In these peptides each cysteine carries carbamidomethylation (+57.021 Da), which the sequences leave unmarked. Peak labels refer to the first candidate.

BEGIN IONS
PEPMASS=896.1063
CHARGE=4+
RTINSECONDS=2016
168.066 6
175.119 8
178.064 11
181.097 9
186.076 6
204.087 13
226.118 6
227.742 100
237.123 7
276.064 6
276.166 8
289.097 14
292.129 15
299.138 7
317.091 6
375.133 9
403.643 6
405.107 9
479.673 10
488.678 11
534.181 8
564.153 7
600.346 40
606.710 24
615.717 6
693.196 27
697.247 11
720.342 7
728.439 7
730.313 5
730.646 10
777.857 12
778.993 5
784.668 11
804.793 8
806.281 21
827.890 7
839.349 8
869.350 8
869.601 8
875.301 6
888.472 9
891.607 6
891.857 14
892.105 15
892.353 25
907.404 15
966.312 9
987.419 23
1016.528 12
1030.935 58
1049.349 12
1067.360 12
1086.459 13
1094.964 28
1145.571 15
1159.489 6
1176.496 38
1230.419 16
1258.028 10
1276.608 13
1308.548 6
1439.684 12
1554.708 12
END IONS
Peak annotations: 175.12 = y1+ +R | 276.17 = y2+ +T | 600.35 = y5+ +PQV | 728.44 = y6+ +K | 888.47 = y7+ +C | 1016.53 = y8+ +Q | 1145.57 = y9+ +E | 1276.61 = y10+ +M | 1439.68 = y11+ +Y | 720.34 = y11++ | 1554.71 = y12+ +D | 777.86 = y12++ | 907.40 = y14++ +CV | 987.42 = y15++ +C | 1030.94 = y16++ +S | 1094.96 = y17++ +Q | 730.31 = y17+++ | 1176.50 = y18++ +Y | 784.67 = y18+++ | 1258.03 = y19++ +Y | 1308.55 = y20++ +T | 289.10 = b2+ +CQ | 564.15 = b4+ +CD | 693.20 = b5+ +E | 806.28 = b6+ +L | 966.31 = b7+ +C | 1067.36 = b8+ +T | 1230.42 = b9+ +Y | 1086.46 = y17-NH3++ | 1049.35 = b8-H2O+ | 891.61 = precursor-H2O++++ | 891.86 = precursor-NH3++++ | 226.12 = internal-PQ | 276.06 = internal-CD | 292.13 = internal-YQ | 375.13 = internal-CVD | 405.11 = internal-CDE | 730.65 = y17+++ M+1 | 892.11 = precursor-NH3++++ M+1 | 892.35 = precursor-NH3++++ M+2
Proposed peptide: CQCDELCTYYQSCCVDYMEQCKPQVTR
Estimated confidence: very high
Competing matches: none
Elemental formula: C144H221N41O52S7 | Mass error: +0.2 ppm | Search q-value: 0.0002 | Observed mass: 3580.396 Da | Order not shown by the fragments: C1-Q2, C3-D4, C14-V15, P23-V25

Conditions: Proteolytic enzyme: trypsin. Fragmented using HCD.